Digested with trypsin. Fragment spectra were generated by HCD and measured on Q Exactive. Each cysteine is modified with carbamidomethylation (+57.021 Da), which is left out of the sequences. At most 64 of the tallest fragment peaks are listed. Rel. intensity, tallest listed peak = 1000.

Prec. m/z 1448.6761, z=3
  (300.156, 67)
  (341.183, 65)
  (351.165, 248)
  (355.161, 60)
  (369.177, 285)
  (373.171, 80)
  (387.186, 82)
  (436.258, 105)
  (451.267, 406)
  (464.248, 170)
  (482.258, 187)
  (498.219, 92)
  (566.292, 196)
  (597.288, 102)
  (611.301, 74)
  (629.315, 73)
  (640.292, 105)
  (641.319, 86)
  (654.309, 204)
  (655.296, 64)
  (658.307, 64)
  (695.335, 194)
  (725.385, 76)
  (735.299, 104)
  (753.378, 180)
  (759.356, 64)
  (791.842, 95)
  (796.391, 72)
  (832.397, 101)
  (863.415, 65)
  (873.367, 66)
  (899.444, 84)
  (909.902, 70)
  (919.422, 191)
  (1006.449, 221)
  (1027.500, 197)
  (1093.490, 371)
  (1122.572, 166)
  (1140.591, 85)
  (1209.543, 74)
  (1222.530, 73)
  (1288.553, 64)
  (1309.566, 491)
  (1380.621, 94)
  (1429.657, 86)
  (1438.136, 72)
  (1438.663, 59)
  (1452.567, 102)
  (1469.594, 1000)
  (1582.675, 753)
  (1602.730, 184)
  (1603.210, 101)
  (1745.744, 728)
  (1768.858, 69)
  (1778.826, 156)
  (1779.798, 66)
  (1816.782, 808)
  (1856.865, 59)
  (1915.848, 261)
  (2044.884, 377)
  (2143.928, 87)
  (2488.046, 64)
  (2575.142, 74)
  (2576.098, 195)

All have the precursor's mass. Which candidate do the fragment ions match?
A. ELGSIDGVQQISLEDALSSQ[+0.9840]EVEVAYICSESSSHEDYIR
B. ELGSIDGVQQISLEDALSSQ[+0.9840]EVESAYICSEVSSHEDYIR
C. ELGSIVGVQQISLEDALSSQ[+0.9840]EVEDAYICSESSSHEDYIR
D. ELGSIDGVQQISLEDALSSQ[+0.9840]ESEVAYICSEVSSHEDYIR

A = ELGSIDGVQQISLEDALSSQ[+0.9840]EVEVAYICSESSSHEDYIR. Matches (b and y ions) = 30 for A, 19 for B, 19 for C and 17 for D.

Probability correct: 0.90
Marked peaks:
| m/z | ion |
|---|---|
| 300.156 | b3 |
| 369.177 | b4-18 |
| 373.171 | int. GSID |
| 387.186 | b4 |
| 451.267 | y3 |
| 482.258 | b5-18 |
| 566.292 | y4 |
| 597.288 | b6-18 |
| 654.309 | b7-18 |
| 655.296 | y11^2 |
| 695.335 | y5 |
| 735.299 | y12^2 |
| 753.378 | b8-18 |
| 791.842 | y13^2 |
| 832.397 | y6 |
| 873.367 | y14^2 |
| 899.444 | b9 |
| 919.422 | y7 |
| 1006.449 | y8 |
| 1027.500 | b10 |
| 1093.490 | y9 |
| 1122.572 | b11-18 |
| 1140.591 | b11 |
| 1222.530 | y10 |
| 1288.553 | y22^2 |
| 1309.566 | y11 |
| 1380.621 | y24^2 |
| 1438.136 | y25^2 |
| 1452.567 | y12-17 |
| 1469.594 | y12 |
| 1582.675 | y13 |
| 1602.730 | y28^2 |
| 1745.744 | y14 |
| 1816.782 | y15 |
| 1856.865 | y33-17^2 |
| 1915.848 | y16 |
| 2044.884 | y17 |
| 2143.928 | y18 |
| 2576.098 | y22 |